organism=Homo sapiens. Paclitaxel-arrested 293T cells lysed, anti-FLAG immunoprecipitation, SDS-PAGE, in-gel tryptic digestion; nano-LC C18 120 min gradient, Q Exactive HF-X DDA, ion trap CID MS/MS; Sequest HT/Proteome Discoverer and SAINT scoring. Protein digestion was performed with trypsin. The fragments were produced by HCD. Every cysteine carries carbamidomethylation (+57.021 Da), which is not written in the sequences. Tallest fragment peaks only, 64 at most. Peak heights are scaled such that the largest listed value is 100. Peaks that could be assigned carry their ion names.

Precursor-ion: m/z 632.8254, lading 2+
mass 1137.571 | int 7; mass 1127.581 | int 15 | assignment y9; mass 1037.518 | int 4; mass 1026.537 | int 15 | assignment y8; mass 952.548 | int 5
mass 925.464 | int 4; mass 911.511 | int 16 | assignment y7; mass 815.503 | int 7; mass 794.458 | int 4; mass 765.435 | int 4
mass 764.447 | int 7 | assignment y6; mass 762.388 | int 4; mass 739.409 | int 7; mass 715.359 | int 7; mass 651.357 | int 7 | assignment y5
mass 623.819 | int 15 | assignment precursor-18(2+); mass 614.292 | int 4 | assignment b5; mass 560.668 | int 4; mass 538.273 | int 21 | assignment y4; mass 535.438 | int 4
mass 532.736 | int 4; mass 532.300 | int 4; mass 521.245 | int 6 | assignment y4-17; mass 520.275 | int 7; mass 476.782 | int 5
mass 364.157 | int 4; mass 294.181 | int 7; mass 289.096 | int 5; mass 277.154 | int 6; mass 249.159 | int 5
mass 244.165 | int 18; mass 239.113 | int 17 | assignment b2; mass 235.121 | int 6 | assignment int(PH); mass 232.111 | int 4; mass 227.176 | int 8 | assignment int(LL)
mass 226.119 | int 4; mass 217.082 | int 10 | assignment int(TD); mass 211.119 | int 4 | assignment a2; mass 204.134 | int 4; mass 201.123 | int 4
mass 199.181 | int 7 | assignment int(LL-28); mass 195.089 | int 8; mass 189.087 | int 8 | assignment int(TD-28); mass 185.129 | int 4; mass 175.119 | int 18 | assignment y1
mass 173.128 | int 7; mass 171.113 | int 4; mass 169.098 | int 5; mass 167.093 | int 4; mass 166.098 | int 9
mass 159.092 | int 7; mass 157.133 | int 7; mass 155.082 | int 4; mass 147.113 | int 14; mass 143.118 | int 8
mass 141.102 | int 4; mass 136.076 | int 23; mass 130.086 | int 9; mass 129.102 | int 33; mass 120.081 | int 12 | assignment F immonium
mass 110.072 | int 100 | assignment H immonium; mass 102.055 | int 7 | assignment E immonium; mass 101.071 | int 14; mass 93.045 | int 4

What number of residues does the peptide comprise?
Peptide length = 10 residues.

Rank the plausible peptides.
1) HTDFLLPHER, probability 0.99

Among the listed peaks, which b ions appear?
b2 and b5.

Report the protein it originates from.
Zinc finger protein 318 (ZNF318, Q5VUA4), residues 490 to 499.

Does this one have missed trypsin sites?
No missed cleavages.

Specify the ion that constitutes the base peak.
Identity of m/z 110.072: H immonium - the immonium ion of histidine.